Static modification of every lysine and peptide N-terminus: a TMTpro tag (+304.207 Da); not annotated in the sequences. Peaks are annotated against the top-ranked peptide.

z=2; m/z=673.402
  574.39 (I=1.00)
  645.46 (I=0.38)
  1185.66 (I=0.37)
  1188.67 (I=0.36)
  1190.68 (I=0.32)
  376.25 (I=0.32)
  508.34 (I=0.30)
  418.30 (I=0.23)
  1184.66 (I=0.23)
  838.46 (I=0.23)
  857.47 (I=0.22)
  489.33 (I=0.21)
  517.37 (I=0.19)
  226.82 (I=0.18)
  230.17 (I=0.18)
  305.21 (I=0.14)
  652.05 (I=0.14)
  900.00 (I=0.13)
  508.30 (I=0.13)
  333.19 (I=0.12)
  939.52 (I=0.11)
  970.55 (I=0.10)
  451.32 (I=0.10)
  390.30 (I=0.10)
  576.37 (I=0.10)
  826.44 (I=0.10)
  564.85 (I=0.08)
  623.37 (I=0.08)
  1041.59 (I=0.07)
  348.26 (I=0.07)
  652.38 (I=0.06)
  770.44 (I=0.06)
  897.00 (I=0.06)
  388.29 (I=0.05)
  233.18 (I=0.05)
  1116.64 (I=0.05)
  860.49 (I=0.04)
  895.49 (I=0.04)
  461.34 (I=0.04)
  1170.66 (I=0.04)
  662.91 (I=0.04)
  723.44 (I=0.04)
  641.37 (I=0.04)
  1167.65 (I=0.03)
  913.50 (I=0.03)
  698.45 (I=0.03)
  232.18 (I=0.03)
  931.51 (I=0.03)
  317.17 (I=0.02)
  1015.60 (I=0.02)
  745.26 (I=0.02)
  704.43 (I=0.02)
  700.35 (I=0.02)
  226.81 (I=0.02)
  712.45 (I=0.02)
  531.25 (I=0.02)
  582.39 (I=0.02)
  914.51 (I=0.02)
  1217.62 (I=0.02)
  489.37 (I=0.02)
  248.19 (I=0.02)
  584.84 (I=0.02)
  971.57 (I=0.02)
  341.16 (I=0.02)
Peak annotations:
451.32 y1+ +K
508.34 y2+ +G
623.37 y3+ +D
770.44 y4+ +F
857.47 y5+ +S
970.55 y6+ +I
376.25 b1+ +A
489.33 b2+ +I
576.37 b3+ +S
723.44 b4+ +F
838.46 b5+ +D
895.49 b6+ +G
348.26 a1+
461.34 a2+
305.21 whole tag
Peptide matches:
  AISFDGK [0.99]
PTMs: only the fixed ones
Molecular formula: C49[13C]14H102N10[15N]4O17
Matched intensity: 28%
Backbone bonds with an ion: 6 of 6
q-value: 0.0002
Source protein: Large ribosomal subunit protein bL21 (rplU, Q6MGS3)
Residues: 99-105
Organism: Bdellovibrio bacteriovorus
Neutral mass: 1344.789 Da
Order not fixed by the main ion series: none

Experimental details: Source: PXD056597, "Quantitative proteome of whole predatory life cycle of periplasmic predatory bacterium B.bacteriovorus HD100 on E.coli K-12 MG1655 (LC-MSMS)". Sampled organism(s): Bdellovibrio bacteriovorus HD100. Conditions of this sample: strain: HD100 and K-12 MG1655; material: cell pellet; genotype: wild type; medium: Ca/HEPES buffer. The proteins underwent trypsin digestion. These spectra were measured on Orbitrap Fusion Lumos.